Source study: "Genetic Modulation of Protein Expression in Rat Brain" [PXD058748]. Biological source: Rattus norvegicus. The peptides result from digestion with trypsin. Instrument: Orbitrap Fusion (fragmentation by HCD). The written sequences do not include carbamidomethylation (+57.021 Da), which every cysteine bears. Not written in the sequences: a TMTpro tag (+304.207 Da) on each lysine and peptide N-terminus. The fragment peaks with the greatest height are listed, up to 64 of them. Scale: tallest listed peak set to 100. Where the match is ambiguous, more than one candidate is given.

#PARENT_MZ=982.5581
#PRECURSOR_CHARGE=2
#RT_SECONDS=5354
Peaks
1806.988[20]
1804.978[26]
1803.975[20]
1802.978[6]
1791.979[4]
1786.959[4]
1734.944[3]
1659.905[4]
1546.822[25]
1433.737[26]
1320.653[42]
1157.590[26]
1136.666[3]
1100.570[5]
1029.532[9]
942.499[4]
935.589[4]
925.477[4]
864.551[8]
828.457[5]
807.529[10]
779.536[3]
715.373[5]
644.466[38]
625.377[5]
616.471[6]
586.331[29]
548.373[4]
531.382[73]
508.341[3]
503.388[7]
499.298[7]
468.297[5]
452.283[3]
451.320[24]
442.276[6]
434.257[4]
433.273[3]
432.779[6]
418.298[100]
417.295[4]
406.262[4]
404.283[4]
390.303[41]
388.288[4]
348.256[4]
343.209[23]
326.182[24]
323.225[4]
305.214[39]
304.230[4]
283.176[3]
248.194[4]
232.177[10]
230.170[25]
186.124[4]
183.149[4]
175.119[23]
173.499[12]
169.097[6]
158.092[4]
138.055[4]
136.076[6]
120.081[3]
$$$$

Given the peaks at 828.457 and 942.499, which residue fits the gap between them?
Gap of 114.042 observed, consistent with residue mass 114.043 for asparagine (N).

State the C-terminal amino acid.
Arginine (R)

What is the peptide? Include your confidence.
LLIYGASNLESGVPAR
Assignment confidence: confident, 99%

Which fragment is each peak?
Imm-Y (136.076), y(1)-NH3 (158.092), int. PA (169.097), y(1) (175.119), cleaved tag (305.214), y(3)-NH3 (326.182), y(3) (343.209), a(1) (390.303), b(1) (418.298), y(4) (442.276), y(5) (499.298), a(2) (503.388), b(2) (531.382), y(6) (586.331), a(3) (616.471), b(3) (644.466), y(7) (715.373), a(4) (779.536), b(4) (807.529), y(8) (828.457), b(5) (864.551), y(9)-NH3 (925.477), b(6) (935.589), y(9) (942.499), y(10) (1029.532), y(11) (1100.570), b(8) (1136.666), y(12) (1157.590), y(13) (1320.653), y(14) (1433.737), y(15) (1546.822)